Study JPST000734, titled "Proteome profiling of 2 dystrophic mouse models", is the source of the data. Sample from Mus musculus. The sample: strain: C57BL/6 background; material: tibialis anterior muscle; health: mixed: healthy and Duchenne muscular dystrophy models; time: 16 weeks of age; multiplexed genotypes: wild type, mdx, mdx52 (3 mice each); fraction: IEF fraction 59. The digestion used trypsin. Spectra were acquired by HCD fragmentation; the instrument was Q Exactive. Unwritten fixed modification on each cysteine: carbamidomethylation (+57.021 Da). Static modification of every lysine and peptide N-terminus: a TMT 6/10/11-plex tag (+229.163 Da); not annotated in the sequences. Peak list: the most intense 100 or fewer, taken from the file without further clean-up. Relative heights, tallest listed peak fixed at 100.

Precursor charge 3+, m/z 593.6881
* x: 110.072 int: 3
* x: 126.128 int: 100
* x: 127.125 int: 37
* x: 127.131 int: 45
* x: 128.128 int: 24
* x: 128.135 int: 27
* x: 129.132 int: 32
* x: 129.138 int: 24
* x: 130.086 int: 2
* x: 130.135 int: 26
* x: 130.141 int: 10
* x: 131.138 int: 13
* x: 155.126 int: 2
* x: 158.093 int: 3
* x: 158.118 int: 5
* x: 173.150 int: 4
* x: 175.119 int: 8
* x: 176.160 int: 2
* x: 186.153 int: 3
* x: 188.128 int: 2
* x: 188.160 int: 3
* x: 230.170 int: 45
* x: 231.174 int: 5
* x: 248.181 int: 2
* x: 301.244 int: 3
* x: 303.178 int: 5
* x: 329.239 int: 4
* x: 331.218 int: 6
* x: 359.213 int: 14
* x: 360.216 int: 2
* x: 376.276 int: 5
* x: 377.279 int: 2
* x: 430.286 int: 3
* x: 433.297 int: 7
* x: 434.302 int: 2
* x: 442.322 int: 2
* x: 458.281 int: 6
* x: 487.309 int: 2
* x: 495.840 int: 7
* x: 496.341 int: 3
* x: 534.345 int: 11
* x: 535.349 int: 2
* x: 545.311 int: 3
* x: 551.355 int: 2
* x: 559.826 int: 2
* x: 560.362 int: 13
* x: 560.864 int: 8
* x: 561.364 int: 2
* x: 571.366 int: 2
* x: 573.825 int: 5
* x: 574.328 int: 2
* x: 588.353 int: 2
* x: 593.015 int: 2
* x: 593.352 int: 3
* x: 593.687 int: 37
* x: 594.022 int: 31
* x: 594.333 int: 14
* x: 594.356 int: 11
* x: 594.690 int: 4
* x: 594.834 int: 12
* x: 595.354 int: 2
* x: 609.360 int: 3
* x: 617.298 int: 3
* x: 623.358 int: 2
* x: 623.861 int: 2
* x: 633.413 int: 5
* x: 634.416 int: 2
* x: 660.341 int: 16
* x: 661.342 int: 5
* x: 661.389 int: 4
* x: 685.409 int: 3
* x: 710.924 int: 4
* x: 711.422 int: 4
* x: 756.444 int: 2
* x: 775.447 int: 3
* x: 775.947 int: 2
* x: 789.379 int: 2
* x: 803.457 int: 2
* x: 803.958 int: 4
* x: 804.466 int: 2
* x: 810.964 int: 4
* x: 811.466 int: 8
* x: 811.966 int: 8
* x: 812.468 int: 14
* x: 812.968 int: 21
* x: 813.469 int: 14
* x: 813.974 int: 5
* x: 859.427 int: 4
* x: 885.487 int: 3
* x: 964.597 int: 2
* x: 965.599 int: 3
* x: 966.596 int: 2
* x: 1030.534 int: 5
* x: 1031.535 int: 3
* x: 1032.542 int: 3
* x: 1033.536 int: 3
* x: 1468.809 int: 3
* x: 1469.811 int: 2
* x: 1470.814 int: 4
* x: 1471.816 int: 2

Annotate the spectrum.
376.28 [y1+], 433.30 [y2+], 534.35 [y3+], 633.41 [y4+], 495.84 [y5++], 560.36 [y6++], 661.39 [y8++], 710.92 [y9++], 359.21 [b1+], 458.28 [b2+], 545.31 [b3+], 660.34 [b4+], 789.38 [b5+], 573.83 [b6++], 623.36 [b7++], 551.36 [y6-H2O++], 609.36 [y7-NH3++], 331.22 [a1+], 430.29 [a2+], 593.69 [precursor+++], 230.17 [tag ion], 126.13 [tag reporter], 127.13 [tag reporter], 127.13 [tag reporter], 128.13 [tag reporter], 128.14 [tag reporter], 129.13 [tag reporter], 129.14 [tag reporter], 130.14 [tag reporter], 130.14 [tag reporter], 131.14 [tag reporter], 231.17 [tag ion isotope], 360.22 [b1+ isotope], 377.28 [y1+ isotope], 434.30 [y2+ isotope], 496.34 [y5++ isotope], 535.35 [y3+ isotope], 560.86 [y6++ isotope], 561.36 [y6++ 2nd isotope], 574.33 [b6++ isotope], 594.02 [precursor+++ isotope], 594.36 [precursor+++ 2nd isotope], 594.69 [precursor+++ 3rd isotope], 623.86 [b7++ isotope], 634.42 [y4+ isotope], 661.34 [b4+ isotope], 711.42 [y9++ isotope]

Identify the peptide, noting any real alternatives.
EVSDEKVTGK - confident, 99%

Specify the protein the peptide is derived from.
Myosin-binding protein C, fast-type (Mybpc2, Q5XKE0), residues 456 to 465.

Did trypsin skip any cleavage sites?
1 found, after K6.